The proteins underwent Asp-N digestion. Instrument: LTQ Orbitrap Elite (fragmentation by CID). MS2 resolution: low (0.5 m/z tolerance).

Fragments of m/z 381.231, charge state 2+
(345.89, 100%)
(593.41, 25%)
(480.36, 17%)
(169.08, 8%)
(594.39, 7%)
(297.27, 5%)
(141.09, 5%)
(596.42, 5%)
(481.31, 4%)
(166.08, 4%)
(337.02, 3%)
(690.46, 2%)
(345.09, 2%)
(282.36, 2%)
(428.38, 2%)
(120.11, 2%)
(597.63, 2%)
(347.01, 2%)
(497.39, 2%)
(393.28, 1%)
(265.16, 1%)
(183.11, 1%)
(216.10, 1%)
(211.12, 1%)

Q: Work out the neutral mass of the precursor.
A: 760.447 Da, the result of (m/z minus 1.00728) times 2.

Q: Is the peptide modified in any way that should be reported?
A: No, nothing to report.

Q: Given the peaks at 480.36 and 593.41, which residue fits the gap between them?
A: Gap of 113.05 observed, consistent with residue mass 113.08 for leucine or isoleucine (L/I).

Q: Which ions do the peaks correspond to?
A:
immonium F: 120.11
a2: 141.09
y1: 166.08
b2: 169.08
b3: 282.36
y5^2: 297.27
y6^2: 345.89
y3: 393.28
y4: 480.36
y4 iso1: 481.31
b5: 497.39
y5: 593.41
y5 iso1: 594.39
b6: 596.42
y6: 690.46

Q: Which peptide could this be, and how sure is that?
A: APISKVF, probability 99%

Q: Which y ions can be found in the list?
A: y1, y3, y4, y5 and y6.

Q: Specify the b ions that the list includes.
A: b2, b3, b5 and b6.